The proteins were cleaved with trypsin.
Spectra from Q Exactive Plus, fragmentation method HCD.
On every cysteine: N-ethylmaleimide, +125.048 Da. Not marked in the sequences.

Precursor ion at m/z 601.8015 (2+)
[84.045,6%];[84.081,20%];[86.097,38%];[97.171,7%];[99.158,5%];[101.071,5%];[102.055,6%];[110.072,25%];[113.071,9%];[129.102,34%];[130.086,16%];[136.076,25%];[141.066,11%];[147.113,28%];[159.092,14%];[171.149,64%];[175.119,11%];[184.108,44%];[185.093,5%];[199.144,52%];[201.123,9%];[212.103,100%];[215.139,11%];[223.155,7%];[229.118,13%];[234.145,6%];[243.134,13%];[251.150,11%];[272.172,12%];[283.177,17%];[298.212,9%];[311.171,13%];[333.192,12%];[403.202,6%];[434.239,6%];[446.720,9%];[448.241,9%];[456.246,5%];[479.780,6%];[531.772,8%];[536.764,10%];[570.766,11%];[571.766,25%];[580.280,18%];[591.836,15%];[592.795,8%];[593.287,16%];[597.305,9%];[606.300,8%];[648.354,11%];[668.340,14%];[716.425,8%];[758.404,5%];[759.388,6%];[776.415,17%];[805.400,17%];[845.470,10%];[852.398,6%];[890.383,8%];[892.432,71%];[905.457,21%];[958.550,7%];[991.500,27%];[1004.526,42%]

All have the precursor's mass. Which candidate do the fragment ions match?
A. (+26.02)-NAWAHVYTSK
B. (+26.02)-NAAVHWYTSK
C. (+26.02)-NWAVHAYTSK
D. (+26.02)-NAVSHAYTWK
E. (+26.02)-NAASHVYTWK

D fits best.

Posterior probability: 0.90
Annotation:
84.081  imm. K-NH3
110.072  imm. H
113.071  a1
129.102  y1-H2O
130.086  y1-NH3
136.076  imm. Y
141.066  b1
147.113  y1
159.092  imm. W
184.108  a2
212.103  b2
283.177  a3
311.171  b3
333.192  y2
403.202  y6^2
434.239  y3
446.720  y7^2
531.772  y9^2
580.280  y4-NH3
592.795  p-H2O^2
593.287  p-NH3^2
597.305  y4
606.300  b6
668.340  y5
805.400  y6
852.398  b8-H2O
892.432  y7
991.500  y8